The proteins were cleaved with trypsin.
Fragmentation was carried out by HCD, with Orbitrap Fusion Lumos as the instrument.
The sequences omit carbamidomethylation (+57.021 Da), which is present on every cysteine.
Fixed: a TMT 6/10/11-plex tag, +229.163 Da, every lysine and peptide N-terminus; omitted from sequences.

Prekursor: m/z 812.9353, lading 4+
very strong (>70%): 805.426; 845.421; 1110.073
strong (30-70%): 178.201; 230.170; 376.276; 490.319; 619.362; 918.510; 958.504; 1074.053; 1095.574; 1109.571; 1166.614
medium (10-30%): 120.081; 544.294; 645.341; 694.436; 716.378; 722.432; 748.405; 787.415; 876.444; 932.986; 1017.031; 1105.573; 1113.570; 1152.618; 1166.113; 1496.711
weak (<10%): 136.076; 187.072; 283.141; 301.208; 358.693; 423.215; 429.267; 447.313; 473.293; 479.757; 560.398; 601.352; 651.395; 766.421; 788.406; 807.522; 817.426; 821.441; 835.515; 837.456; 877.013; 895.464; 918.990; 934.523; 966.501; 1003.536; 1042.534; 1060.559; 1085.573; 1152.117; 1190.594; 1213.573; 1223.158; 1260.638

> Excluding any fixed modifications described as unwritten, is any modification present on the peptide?
No, none.

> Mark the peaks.
376.276 -> y1 +K | 490.319 -> y2 +N | 619.362 -> y3 +E | 748.405 -> y4 +E | 805.426 -> y5 +G | 918.510 -> y6 +L | 877.013 -> y14++ | 934.523 -> y15++ +D | 301.208 -> b1 +A | 429.267 -> b2 +Q | 544.294 -> b3 +D | 645.341 -> b4 +T | 716.378 -> b5 +A | 845.421 -> b6 +E | 958.504 -> b7 +L | 1105.573 -> b8 +F | 1496.711 -> b11 +FED | 876.444 -> b13++ +VR | 932.986 -> b14++ +L | 1017.031 -> b16++ +PA | 1074.053 -> b17++ +N | 1109.571 -> b18++ +A | 1166.113 -> b19++ +L | 473.293 -> y2-NH3 | 601.352 -> y3-H2O | 787.415 -> y5-H2O | 788.406 -> y5-NH3 | 817.426 -> a6 | 187.072 -> int GE | 283.141 -> int PAN | 120.081 -> imm(F) | 230.170 -> cleaved tag | 1110.073 -> b18++ isotope | 1166.614 -> b19++ isotope

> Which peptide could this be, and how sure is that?
AQDTAELFFEDVRLPANALLGEENK (secure, 99%)

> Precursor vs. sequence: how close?
Calculated m/z 812.9355 implies an error of -0.3 ppm.

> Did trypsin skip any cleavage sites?
The count is 1, after R13.